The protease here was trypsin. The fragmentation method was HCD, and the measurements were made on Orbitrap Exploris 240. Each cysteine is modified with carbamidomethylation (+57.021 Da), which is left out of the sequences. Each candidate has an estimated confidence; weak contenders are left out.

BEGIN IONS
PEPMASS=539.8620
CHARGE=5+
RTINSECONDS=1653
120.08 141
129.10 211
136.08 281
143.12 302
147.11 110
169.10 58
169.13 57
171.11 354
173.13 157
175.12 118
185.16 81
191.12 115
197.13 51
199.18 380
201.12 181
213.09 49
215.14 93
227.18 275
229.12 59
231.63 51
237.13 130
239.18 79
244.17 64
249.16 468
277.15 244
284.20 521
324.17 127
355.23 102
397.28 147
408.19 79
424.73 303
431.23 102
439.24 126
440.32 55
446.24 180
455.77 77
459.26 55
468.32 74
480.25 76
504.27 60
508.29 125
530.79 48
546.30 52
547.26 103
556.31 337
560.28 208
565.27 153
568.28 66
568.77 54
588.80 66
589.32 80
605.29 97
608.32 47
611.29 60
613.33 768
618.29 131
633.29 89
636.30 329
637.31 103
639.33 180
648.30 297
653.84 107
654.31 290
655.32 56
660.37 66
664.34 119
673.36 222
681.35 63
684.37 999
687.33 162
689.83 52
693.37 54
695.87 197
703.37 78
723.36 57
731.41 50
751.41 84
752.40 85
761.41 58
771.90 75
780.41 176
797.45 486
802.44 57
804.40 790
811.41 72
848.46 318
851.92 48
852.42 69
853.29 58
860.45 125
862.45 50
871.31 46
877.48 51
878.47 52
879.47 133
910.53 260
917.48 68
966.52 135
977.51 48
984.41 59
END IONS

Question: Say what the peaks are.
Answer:
  848.46 y_7
  424.73 y_7++
  654.31 y_16+++
  136.08 imm. Y
  687.33 y_17+++
  565.27 b_6
  618.29 b_7-H2O
  237.13 b_2
  324.17 b_3
  508.29 y_4
  175.12 y_1
  653.84 y_11++
  547.26 b_6-H2O
  751.41 y_6
  703.37 y_12++
  480.25 y_8-H2O++
  771.90 y_13++
  852.42 y_14++ iso1
  568.28 y_14+++
  611.29 y_15+++
  977.51 y_8
  851.92 y_14++

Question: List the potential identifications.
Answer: VHSPSGAVEECHVSELEPDKYAVR (very high)
Probably mixed in: YIMLNPSSR (2+), giving b_2 277.15, b_3 408.19, y_4 446.24, y_5 560.28, y_6 673.36, y_7 804.40